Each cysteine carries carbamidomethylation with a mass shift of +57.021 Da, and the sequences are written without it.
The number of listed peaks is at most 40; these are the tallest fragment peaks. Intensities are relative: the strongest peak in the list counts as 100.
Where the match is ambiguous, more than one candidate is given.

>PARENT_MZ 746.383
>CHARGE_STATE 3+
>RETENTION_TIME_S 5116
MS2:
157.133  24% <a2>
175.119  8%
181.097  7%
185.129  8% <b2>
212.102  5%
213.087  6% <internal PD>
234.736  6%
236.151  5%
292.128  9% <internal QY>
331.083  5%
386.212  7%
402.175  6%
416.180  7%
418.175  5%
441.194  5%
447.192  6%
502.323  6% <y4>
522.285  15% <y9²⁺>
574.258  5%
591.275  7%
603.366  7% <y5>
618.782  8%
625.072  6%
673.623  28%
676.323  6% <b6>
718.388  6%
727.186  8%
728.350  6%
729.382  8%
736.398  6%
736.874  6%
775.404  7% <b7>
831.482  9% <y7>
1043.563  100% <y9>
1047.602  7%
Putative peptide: AIQTDFVQYQPDLDTILEK
Match confidence: high, 90%
Mods: none; Calculated monoisotopic mass: 2236.1263 Da; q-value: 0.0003; Protein match: Syntaphilin (SNPH, O15079); Residues: 313-331; Residues whose order the peaks leave open: A1-I2, Q3-F6, Q8-Q10, P11-D12, L13-D14, I16-K19

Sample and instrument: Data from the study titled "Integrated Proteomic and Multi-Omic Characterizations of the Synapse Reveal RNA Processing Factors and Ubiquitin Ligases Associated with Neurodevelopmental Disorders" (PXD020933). Species listed for the study: Homo sapiens and Mus musculus. The study maps the composition of the excitatory synapse by proteomics of postsynaptic density (PSD) preparations from human iPSC-derived induced neurons and third-trimester fetal human cortex. It also maps the interactors of the neurodevelopmental disorder proteins CUL3 and DDX3X by immunoprecipitation from adult mouse cortex, with IgG as control. Sample conditions: strain: hiPSC-derived induced neurons; material: induced neurons; time: 3 weeks; extract: postsynaptic density fraction. Digestion protease: trypsin. Note that the data were acquired on Q Exactive with HCD fragmentation.